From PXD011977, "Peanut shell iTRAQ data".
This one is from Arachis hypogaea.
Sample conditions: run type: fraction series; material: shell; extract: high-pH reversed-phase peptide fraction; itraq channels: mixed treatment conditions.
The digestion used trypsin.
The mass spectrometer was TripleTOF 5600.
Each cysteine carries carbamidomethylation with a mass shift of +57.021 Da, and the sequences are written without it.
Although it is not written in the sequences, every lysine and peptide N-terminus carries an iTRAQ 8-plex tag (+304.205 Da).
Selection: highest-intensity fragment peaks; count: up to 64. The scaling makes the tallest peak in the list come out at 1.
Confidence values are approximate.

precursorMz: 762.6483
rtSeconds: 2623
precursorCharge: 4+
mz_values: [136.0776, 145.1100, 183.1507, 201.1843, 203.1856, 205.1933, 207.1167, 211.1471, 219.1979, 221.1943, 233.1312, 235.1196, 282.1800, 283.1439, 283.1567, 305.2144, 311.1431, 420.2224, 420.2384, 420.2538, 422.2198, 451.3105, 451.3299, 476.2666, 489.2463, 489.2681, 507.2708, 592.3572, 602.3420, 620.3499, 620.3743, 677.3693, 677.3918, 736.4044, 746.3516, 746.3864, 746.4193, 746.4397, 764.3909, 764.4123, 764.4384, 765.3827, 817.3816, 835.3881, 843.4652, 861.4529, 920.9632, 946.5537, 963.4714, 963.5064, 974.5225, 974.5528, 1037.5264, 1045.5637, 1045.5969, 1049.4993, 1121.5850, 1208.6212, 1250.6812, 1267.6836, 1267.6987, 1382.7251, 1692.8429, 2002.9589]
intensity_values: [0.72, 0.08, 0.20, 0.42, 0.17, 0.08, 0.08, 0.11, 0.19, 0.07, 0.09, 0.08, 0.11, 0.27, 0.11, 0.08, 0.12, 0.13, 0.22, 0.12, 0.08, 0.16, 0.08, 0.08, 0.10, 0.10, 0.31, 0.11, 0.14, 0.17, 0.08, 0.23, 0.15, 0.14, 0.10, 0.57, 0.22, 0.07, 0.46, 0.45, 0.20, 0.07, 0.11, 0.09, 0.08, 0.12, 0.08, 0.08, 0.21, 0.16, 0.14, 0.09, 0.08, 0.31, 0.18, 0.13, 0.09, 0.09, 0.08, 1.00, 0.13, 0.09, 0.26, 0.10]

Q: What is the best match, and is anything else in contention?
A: DSLGSPIAYFYFDPYSRPSEK
How sure: firm, 99%
Runners-up: none close

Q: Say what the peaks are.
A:
immonium Y: 136.0776
int. PIA: 282.1800
whole tag: 305.2144
b1: 420.2384
y1: 451.3105
b2-H2O: 489.2681
b2: 507.2708
a3: 592.3572
b3-H2O: 602.3420
b3: 620.3499
b4: 677.3693
b5-H2O: 746.3864
y4-H2O: 746.4397
b5: 764.4123
y4: 764.4384
b6-H2O: 843.4652
b6: 861.4529
a7: 946.5537
b7: 974.5528
y14++: 1037.5264
b8: 1045.5969
y8-NH3: 1250.6812
y8: 1267.6987
y9: 1382.7251
y11: 1692.8429
y13: 2002.9589

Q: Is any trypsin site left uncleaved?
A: None were missed.

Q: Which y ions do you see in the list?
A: y1, y4, y8, y9, y11, y13 and y14.

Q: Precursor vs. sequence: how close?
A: The error is +3.4 ppm, given a calculated m/z of 762.6457.

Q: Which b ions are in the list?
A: b1, b2, b3, b4, b5, b6, b7 and b8.